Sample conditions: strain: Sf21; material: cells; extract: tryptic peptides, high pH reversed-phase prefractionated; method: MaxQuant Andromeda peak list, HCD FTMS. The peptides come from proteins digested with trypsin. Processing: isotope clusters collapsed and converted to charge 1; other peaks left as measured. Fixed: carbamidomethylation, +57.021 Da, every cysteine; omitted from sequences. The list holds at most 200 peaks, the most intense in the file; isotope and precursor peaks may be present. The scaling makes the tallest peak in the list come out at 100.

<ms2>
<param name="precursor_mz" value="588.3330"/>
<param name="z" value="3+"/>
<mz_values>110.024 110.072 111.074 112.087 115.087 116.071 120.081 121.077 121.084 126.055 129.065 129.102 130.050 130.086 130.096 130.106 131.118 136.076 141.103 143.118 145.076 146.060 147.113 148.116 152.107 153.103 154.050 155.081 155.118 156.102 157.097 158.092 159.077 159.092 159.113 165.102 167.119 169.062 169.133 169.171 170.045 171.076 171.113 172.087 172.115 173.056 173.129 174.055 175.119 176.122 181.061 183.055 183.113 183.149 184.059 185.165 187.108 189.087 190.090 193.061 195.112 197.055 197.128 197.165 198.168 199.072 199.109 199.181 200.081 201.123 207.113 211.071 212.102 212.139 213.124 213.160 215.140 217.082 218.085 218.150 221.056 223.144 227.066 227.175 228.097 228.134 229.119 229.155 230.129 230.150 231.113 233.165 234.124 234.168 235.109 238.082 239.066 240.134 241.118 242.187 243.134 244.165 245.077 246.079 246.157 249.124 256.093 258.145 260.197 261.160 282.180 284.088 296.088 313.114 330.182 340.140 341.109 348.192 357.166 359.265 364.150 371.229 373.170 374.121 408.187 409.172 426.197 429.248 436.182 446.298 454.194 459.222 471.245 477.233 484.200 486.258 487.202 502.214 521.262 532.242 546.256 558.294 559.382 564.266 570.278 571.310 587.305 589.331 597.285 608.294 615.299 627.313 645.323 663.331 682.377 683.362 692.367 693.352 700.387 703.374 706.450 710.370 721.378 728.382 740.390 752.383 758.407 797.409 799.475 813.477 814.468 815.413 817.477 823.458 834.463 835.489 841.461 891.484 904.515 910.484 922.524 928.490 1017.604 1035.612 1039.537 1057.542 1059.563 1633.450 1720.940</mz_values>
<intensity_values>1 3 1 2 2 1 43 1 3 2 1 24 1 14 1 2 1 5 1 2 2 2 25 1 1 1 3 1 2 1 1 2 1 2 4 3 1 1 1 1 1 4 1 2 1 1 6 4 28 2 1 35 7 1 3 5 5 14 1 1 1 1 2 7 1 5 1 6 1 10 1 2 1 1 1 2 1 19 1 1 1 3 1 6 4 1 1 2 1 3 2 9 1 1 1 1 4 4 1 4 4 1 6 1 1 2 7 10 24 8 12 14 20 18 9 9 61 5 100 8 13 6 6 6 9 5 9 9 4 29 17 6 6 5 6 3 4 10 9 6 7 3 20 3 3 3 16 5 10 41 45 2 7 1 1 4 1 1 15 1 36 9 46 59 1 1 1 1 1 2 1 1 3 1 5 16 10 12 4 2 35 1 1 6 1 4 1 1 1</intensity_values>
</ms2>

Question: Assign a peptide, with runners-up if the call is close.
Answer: KEDELLLSEFLSVIK, probability 99%

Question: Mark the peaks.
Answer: 120.081: Imm-F, 121.084: Imm-F 13C, 129.102: y1-H2O, 130.086: y1-NH3, 147.113: y1, 148.116: y1 13C, 215.140: y4-NH3^2, 230.150: a2, 240.134: b2-H2O, 241.118: b2-NH3, 242.187: y2-H2O, 258.145: b2, 260.197: y2, 330.182: int FLS-H2O, 348.192: int FLS, 359.265: y3, 364.150: int SEF, 373.170: b3, 374.121: int EDE, 446.298: y4, 471.245: int DELL, 477.233: int LSEF, 484.200: b4-H2O, 487.202: int EDEL, 502.214: b4, 559.382: y5, 587.305: a5, 597.285: b5-H2O, 615.299: b5, 700.387: a6, 706.450: y6, 710.370: b6-H2O, 728.382: b6, 813.477: a7, 817.477: y7-H2O, 823.458: b7-H2O, 835.489: y7, 841.461: b7, 904.515: y8-H2O, 910.484: b8-H2O, 922.524: y8, 928.490: b8, 1017.604: y9-H2O, 1035.612: y9, 1039.537: b9-H2O, 1057.542: b9

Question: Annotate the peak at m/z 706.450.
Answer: It is y6 at m/z 706.450: the last 6 residues (FLSVIK), charge 1+.

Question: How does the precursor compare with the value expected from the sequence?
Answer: Calculated m/z 588.3327 implies an error of +0.4 ppm.